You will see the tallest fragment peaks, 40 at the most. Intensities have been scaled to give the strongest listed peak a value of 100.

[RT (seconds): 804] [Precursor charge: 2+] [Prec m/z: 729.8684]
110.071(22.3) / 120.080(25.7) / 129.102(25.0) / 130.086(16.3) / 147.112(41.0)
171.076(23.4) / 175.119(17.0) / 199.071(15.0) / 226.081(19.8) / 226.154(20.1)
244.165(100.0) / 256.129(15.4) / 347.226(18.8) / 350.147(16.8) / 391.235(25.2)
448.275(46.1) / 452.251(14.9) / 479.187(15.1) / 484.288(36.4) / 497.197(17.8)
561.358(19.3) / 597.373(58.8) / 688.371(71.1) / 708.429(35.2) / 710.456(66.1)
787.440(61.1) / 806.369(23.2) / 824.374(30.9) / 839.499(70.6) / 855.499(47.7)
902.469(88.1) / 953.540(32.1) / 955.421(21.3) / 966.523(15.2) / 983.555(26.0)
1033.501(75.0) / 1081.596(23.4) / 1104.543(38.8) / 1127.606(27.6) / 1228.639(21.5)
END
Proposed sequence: ETHEVLDMLFPK - 99%
Intensity explained: 30%; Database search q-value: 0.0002; Precursor neutral mass: 1457.722 Da; Order not shown by the fragments: E1-T2, H3-E4, V5-D7
Annotation:
147.112 → y(1)
244.165 → y(2)
391.235 → y(3)
1228.639 → y(10)
497.197 → b(4)
824.374 → b(7)
955.421 → b(8)
129.102 → y(1)-H2O
130.086 → y(1)-NH3
226.154 → y(2)-H2O
350.147 → b(3)-H2O
479.187 → b(4)-H2O
806.369 → b(7)-H2O
110.071 → imm H
120.080 → imm F
Probably co-isolated: DTNGSQFFITTVK, 2+, precursor 729.37. Ions: y(3) 347.226, y(4) 448.275, y(5) 561.358, y(6) 708.429, y(7) 855.499, y(8) 983.555, y(10) 1127.606

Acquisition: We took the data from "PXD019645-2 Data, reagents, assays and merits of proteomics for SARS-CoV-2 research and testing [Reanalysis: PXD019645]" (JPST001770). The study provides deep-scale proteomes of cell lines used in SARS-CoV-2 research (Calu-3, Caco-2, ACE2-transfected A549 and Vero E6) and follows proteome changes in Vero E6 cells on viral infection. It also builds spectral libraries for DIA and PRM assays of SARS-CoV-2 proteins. Peptides were generated by digestion with trypsin. Source instrument: Orbitrap Fusion Lumos.